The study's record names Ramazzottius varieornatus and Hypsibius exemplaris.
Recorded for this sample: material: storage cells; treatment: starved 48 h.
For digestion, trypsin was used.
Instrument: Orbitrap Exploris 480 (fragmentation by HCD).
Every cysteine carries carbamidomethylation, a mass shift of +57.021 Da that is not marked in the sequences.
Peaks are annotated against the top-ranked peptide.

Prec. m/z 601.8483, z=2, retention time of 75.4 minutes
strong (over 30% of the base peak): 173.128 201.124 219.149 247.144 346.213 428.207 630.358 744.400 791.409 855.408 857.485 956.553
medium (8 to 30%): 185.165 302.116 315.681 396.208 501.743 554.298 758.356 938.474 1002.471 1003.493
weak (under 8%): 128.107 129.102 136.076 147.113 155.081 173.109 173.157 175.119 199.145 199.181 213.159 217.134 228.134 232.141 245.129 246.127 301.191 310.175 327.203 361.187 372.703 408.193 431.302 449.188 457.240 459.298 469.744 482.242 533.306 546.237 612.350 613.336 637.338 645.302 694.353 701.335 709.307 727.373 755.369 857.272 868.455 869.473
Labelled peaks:
m/z 175.12: y1+
m/z 232.14: y2+
m/z 533.31: y5+
m/z 630.36: y6+
m/z 315.68: y6++
m/z 744.40: y7+
m/z 372.70: y7++
m/z 857.49: y8+
m/z 956.55: y9+
m/z 247.14: b2+
m/z 346.21: b3+
m/z 459.30: b4+
m/z 612.35: y6-H2O+
m/z 613.34: y6-NH3+
m/z 727.37: y7-NH3+
m/z 219.15: a2+
m/z 431.30: a4+
m/z 185.17: int. VI-CO
m/z 199.15: int. VV
m/z 213.16: int. VI
m/z 228.13: int. IN
m/z 327.20: int. VIN
Matches:
* FVVINPTTVGR [almost certain]
Mods: none
Calculated monoisotopic mass: 1201.6819 Da
Share of listed intensity explained: 52%
Bond coverage: 7 of 10
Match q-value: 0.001
Protein: Vitellogenin (RvY_01073-1, A0A1D1UL42)
Residues: 913-923
Taxon: Ramazzottius varieornatus
Neutral mass: 1201.682 Da
Stretches of unproven order: F1-V2, T7-V9
Likely co-fragmented peptide: TVFPGM(+15.99)PFYK (2+), giving y1+ 147.11, b2+ 201.12, y2+ 310.18, y4+ 554.30, y5+ 701.34, y6+ 758.36, y7+ 855.41, y8+ 1002.47